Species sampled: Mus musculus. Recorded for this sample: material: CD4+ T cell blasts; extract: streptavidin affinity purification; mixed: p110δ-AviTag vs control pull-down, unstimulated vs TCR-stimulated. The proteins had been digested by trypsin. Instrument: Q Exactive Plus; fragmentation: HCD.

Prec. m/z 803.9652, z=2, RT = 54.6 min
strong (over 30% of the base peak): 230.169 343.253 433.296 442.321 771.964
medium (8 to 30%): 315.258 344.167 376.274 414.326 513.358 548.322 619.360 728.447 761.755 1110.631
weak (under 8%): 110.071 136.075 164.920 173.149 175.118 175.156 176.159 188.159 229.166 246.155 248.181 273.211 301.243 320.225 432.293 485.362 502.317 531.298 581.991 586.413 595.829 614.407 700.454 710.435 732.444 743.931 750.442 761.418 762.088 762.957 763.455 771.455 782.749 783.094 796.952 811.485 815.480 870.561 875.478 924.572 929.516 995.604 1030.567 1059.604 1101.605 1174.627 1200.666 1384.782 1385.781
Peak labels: y1 +K(tmt) = 376.274; y2 +G = 433.296; y3 +N(deam) = 548.322; y4 +A = 619.360; y5 +I = 732.444; b1 +(tmt)-L = 343.253; b2 +V = 442.321; b3 +A = 513.358; b4 +T = 614.407; b5 +N = 728.447; b6 +M(ox) = 875.478; b8 +IA = 1059.604; b9 +N(deam) = 1174.627; y3-NH3 = 531.298; y6-CH4SO = 815.480; y8-CH4SO = 1030.567; y9-CH4SO = 1101.605; b5-H2O = 710.435; b6-CH4SO = 811.485; b7-CH4SO = 924.572; b8-CH4SO = 995.604; b9-CH4SO = 1110.631; a1 = 315.258; a2 = 414.326; a3 = 485.362; a4 = 586.413; a5 = 700.454; p-CH4SO^2 = 771.964; tag ion = 230.169
Leading candidate: (tmt)-LVATNM(ox)IAN(deam)GK(tmt)
Match confidence: 99%
Mods: a TMT 6/10/11-plex tag on the N-terminus, oxidation on M6, deamidation on N9 and a TMT 6/10/11-plex tag on K11
Molecular formula: C64[13C]8H125N15[15N]2O21S
Calculated monoisotopic mass: 1605.9166 Da
Mass error: -0.5 ppm
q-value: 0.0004
From protein: WD repeat-containing protein 11 (Wdr11, Q8K1X1)
Location: 1051-1061
Order not shown by the fragments: none